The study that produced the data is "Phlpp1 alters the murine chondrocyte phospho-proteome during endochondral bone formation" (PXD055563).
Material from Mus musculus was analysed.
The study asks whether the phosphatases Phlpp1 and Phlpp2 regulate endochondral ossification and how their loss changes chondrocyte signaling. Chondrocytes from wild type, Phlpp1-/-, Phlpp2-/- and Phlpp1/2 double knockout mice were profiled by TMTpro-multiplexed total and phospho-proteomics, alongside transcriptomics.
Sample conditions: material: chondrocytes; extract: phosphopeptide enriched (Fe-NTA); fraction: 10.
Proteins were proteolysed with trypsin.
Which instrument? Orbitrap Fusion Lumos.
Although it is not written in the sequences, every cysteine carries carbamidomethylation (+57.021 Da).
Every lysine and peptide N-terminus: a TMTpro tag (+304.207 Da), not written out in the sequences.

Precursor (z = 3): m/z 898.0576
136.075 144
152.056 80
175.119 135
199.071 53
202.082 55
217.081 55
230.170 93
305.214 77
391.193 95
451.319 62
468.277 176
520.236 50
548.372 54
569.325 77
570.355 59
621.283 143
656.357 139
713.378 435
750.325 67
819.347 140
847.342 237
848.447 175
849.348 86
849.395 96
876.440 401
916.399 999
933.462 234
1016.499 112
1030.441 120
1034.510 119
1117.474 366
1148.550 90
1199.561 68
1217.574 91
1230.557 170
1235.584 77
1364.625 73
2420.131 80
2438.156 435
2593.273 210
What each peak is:
- 175.12: y1 +R
- 391.19: y3 +SE
- 520.24: y4 +E
- 621.28: y5 +T
- 750.33: y6 +E
- 468.28: b1 +Y
- 569.33: b2 +T
- 656.36: b3 +S
- 713.38: b4 +G
- 876.44: b5 +Y
- 933.46: b6 +G
- 1034.51: b7 +T
- 1148.55: b8 +N
- 1235.58: b9 +S
- 1364.63: b10 +E
- 819.35: y7-98
- 916.40: y8-98
- 1030.44: y9-98
- 1117.47: y10-98
- 1230.56: y11-98
- 1016.50: b7-18
- 1217.57: b9-18
- 848.45: a5
- 199.07: internal SE-18
- 202.08: internal NS
- 217.08: internal SE
- 136.08: immonium Y
- 305.21: cleaved tag
Plausible peptides:
- YTSGYGTNSELSNPS(+79.97)ETESER [firm, 99%]
Mods: phosphorylation on S15
Chemical formula: C102[13C]7H168N27[15N]2O48P
Precursor mass error: +0.0 ppm
Matched intensity: 76%
Cleavages seen: 15 of 20
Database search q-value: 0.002
From protein: RNA-binding protein FXR1 (Fxr1, Q61584)
Position in protein: 424-444
Organism: Mus musculus
Measured neutral mass: 2691.151 Da